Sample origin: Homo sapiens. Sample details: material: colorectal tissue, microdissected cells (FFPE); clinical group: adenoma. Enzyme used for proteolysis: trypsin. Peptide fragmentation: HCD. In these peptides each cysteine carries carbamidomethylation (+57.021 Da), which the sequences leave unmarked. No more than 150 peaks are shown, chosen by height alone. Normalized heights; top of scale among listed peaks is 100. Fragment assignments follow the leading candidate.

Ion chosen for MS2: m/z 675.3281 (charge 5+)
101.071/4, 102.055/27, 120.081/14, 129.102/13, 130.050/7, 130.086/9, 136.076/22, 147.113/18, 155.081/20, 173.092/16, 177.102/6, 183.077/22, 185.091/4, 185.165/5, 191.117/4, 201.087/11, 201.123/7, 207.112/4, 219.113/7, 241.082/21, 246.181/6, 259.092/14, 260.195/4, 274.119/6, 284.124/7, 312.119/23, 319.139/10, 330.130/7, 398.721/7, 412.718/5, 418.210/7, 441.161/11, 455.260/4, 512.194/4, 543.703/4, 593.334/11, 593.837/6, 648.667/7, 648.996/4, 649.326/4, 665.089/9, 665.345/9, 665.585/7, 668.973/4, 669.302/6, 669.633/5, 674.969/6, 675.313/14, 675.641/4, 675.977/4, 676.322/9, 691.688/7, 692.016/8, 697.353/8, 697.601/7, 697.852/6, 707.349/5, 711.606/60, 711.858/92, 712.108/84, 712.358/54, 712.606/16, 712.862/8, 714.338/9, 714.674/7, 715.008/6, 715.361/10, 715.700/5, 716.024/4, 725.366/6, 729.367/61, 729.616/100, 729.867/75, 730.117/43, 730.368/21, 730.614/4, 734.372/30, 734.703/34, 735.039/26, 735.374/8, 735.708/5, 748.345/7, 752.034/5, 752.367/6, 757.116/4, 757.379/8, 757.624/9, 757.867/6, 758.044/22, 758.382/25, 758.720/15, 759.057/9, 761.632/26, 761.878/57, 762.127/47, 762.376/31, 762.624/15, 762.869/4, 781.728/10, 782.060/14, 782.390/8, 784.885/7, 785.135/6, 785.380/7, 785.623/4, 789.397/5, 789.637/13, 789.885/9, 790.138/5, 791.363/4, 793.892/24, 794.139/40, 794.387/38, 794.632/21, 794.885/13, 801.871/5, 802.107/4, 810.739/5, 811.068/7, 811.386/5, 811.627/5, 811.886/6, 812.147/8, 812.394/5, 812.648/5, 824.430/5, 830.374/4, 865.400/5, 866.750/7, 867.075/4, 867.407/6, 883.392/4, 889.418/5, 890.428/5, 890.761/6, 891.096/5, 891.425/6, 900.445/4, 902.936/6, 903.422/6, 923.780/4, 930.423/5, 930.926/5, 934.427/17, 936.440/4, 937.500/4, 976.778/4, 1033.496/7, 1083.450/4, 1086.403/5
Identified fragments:
mz,ion
147.113,y1 +K
246.181,y2 +V
593.334,y10 2+
648.667,y16 3+
691.688,y17 3+ +E
715.361,y18 3+ +A
734.372,y19 3+ +G
758.044,y20 3+ +A
781.728,y21 3+ +A
810.739,y22 3+ +S
201.087,b2 +EA
330.130,b3 +E
129.102,y1-H2O
130.086,y1-NH3
183.077,b2-H2O
312.119,b3-H2O
441.161,b4-H2O
512.194,b5-H2O
102.055,a1
173.092,a2
101.071,imm Q
593.837,y10 2+ iso1
648.996,y16 3+ iso1
649.326,y16 3+ iso2
692.016,y17 3+ iso1
715.700,y18 3+ iso1
734.703,y19 3+ iso1
735.039,y19 3+ iso2
735.374,y19 3+ iso3
758.382,y20 3+ iso1
758.720,y20 3+ iso2
759.057,y20 3+ iso3
782.060,y21 3+ iso1
782.390,y21 3+ iso2
811.068,y22 3+ iso1
Likeliest peptide: EAEEAGERASAAGAECELAREQRDALEVQVK [probable, 90%]
Elemental formula: C136H226N44O54S
Error: +0.9 ppm
Bond coverage: 12 of 30
Source protein: RING finger protein unkempt homolog (UNK, Q9C0B0)
Location: 681-711
Order taken from the database: E1-A2, E4-A9, C16-E21, Q22-Q29